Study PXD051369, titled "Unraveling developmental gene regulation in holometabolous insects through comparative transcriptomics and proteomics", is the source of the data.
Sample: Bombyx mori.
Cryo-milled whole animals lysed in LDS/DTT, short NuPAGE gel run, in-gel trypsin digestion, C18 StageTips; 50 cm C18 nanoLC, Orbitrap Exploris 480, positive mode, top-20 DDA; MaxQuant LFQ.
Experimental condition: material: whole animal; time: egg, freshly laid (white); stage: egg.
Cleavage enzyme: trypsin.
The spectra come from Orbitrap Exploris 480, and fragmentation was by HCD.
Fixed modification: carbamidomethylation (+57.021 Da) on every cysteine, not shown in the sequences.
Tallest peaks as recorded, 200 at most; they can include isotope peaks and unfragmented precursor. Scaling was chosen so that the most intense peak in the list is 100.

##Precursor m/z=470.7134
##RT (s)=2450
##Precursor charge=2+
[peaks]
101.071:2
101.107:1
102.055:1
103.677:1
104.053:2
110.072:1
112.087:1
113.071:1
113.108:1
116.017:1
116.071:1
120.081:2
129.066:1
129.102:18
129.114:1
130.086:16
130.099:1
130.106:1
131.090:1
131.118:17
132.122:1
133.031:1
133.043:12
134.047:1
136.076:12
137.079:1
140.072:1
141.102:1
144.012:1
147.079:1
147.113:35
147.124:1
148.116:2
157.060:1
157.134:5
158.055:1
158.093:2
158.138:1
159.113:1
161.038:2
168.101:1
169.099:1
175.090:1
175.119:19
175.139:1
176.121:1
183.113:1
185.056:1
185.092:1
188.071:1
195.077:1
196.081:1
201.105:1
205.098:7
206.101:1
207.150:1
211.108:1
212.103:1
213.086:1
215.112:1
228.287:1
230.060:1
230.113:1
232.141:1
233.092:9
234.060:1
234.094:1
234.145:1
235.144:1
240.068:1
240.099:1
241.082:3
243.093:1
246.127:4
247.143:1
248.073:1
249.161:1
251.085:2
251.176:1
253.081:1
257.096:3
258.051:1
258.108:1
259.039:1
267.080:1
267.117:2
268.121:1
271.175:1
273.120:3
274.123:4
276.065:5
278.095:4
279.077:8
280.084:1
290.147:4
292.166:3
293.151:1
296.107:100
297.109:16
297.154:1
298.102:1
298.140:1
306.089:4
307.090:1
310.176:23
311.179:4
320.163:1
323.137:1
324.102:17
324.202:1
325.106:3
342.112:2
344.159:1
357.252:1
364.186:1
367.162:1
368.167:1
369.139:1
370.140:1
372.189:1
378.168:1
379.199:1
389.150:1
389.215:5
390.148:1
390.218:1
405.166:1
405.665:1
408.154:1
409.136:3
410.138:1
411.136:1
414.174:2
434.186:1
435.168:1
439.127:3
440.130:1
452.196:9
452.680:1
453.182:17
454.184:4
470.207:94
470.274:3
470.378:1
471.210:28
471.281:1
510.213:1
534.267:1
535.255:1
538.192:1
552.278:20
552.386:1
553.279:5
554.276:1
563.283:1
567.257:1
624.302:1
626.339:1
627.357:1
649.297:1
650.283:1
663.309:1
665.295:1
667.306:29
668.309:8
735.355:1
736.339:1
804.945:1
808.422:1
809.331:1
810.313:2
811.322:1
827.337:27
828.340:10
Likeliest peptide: LCDYVDR
Est. probability: 99%
Competing matches: -
Monoisotopic mass: 939.4120 Da
Precursor error: +0.2 ppm
Intensity explained: 25%
Bonds covered: 6 of 6
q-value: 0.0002
Source protein: Nucleoporin Nup133/Nup155-like N-terminal domain-containing protein (A0A8R2R3M0)
Observed mass: 939.412 Da
Order not shown by the fragments: none
Peaks accounted for: 175.119 [y1], 290.147 [y2], 389.215 [y3], 552.278 [y4], 667.306 [y5], 827.337 [y6], 414.174 [y6²⁺], 274.123 [b2], 389.150 [b3], 158.093 [y1-NH3], 273.120 [y2-NH3], 372.189 [y3-NH3], 534.267 [y4-H2O], 535.255 [y4-NH3], 649.297 [y5-H2O], 650.283 [y5-NH3], 809.331 [y6-H2O], 810.313 [y6-NH3], 405.166 [y6-H2O²⁺], 246.127 [a2], 378.168 [internal DYV], 439.127 [internal CDY], 112.087 [R-NH3 immonium], 129.114 [R immonium], 133.043 [C(cam) immonium], 136.076 [Y immonium], 134.047 [C(cam) immonium M+1], 137.079 [Y immonium M+1], 176.121 [y1 M+1], 390.218 [y3 M+1], 405.665 [y6-H2O²⁺ M+1], 440.130 [internal CDY M+1], 553.279 [y4 M+1], 668.309 [y5 M+1], 811.322 [y6-NH3 M+1], 828.340 [y6 M+1]